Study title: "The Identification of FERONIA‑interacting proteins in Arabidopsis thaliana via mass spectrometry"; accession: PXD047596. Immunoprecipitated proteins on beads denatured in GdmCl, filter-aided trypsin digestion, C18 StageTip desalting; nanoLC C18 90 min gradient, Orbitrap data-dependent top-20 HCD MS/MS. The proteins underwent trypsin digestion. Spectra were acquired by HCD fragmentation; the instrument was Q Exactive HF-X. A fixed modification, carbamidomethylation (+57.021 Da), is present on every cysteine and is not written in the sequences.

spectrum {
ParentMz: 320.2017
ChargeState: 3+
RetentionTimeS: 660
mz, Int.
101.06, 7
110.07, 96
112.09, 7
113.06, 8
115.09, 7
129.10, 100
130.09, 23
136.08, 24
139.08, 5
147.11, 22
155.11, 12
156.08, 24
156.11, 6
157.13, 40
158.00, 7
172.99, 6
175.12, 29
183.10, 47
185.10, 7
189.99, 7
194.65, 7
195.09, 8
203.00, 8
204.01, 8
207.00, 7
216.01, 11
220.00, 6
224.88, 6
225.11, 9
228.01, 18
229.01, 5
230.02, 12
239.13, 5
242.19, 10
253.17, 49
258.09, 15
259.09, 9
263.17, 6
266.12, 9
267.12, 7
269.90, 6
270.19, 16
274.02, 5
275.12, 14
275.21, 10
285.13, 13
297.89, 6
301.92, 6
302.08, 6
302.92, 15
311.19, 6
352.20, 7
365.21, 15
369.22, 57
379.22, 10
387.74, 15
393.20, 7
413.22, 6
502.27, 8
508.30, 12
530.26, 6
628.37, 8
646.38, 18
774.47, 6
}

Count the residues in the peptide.
Residue count: 8.

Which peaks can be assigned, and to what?
129.10: y1-H2O
157.13: a2
130.09: y1-NH3
147.11: y1
646.38: y5
387.74: y6^2
275.21: y2
628.37: y5-H2O
194.65: y3^2
774.47: y6

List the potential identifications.
AIKEEIKK [99%]

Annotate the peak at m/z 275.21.
The peak at m/z 275.21 is y2: the last 2 residues (KK), charge 1+.

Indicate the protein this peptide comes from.
5-methyltetrahydropteroyltriglutamate--homocysteine methyltransferase 1 (MS1, O50008), residues 466 to 473; number of other genes with the same peptide: 4.

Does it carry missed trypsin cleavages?
Missed after K3 and K7; count 2.

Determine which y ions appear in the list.
y1, y2, y3, y5 and y6.